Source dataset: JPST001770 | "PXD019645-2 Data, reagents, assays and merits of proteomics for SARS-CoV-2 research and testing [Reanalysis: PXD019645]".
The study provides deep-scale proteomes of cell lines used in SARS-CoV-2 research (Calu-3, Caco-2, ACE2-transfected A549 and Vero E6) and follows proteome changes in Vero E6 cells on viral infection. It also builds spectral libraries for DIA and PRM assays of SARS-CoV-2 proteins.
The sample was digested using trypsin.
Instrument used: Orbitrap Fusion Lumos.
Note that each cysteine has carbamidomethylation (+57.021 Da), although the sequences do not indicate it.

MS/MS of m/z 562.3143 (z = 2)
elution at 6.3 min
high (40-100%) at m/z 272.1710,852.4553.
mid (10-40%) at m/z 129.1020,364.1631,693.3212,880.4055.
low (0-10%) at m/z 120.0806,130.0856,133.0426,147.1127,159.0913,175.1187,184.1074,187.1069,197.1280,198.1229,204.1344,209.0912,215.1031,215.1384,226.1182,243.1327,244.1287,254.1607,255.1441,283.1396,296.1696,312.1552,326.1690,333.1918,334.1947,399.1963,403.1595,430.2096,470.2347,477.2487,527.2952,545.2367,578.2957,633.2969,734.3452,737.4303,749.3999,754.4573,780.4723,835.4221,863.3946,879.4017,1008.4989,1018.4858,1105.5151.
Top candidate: DVVGRPIDPR - 95%
Monoisotopic mass: 1122.6146 Da; Bond coverage: 5 of 9; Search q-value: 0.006; Precursor neutral mass: 1122.614 Da; Residues whose order the peaks leave open: D1-V2, V3-R5, P6-I7
Explained peaks:
175.1187,y1
272.1710,y2
215.1031,b2
527.2952,b5
737.4303,b7
852.4553,b8
254.1607,y2-H2O
255.1441,y2-NH3
835.4221,b8-NH3
187.1069,a2
326.1690,internal PID